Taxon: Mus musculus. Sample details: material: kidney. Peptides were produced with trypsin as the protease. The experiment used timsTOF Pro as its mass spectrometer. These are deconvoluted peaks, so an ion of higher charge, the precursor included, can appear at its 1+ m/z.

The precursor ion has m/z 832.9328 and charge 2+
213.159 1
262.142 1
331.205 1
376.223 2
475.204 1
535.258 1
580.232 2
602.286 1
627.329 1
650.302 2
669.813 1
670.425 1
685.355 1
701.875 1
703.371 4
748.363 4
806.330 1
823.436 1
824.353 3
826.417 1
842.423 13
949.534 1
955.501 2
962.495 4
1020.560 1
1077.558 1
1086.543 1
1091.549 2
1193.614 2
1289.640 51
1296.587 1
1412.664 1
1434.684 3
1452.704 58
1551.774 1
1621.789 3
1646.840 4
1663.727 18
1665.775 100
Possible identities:
1) IVYPTEK[hydroxyisobutyryl]VNC[Carbamidomethyl]LDK	90%
Modifications: hydroxyisobutyrylation on K7 and carbamidomethylation on C10 | Molecular formula: C74H121N17O24S | Mass error: +1.2 ppm | Share of listed intensity explained: 44% | Cleavages seen: 8 of 12 | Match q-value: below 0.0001 | From protein: LIM and SH3 domain protein 1 (Lasp1, Q61792) | Position in protein: 11-23 | Organism: Mus musculus | Precursor neutral mass: 1663.851 Da | Residues whose order the peaks leave open: P4-T5, V8-N9, C10-L11, D12-K13
Assigned peaks:
m/z 213.159: b(2)+
m/z 262.142: y(2)+
m/z 376.223: b(3)+
m/z 535.258: y(4)+
m/z 685.355: b(6)-H2O+
m/z 703.371: b(6)+
m/z 748.363: y(6)+
m/z 962.495: y(7)+
m/z 1091.549: y(8)+
m/z 1289.640: y(10)+
m/z 1434.684: y(11)-H2O+
m/z 1452.704: y(11)+
m/z 1551.774: y(12)+